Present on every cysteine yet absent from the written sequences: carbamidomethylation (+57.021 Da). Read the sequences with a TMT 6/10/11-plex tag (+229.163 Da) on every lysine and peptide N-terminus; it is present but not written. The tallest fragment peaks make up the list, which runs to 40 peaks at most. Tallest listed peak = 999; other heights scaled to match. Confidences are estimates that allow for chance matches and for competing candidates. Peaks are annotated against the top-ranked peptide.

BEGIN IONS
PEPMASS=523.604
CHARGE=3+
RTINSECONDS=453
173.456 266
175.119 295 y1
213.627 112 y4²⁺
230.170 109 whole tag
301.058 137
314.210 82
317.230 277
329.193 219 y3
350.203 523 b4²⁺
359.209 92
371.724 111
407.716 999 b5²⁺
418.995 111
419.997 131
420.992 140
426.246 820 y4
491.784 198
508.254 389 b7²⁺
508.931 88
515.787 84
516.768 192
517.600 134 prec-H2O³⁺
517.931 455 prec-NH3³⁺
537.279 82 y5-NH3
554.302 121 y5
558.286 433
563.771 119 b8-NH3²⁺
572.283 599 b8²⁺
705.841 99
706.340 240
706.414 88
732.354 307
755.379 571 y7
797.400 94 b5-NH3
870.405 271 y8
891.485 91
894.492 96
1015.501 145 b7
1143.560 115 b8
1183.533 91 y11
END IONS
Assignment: RPTDDSNQPPGR
Estimated confidence: 0.99
Mods: only the fixed ones | Formula: C61[13C]4H106N21[15N]O23 | Backbone bonds with an ion: 7 of 11 | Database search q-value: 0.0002 | Species: Homo sapiens | Precursor neutral mass: 1567.790 Da | Order not fixed by the main ion series: P2-D4, S6-N7, P10-G11

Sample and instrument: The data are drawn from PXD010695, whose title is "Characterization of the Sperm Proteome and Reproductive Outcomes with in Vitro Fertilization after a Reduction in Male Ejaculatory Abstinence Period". Derived from Homo sapiens. Conditions of this sample: material: sperm from semen; clinical group: normal. Peptides were produced with trypsin as the protease. The mass spectrometer used was Orbitrap Fusion, with HCD as the fragmentation method.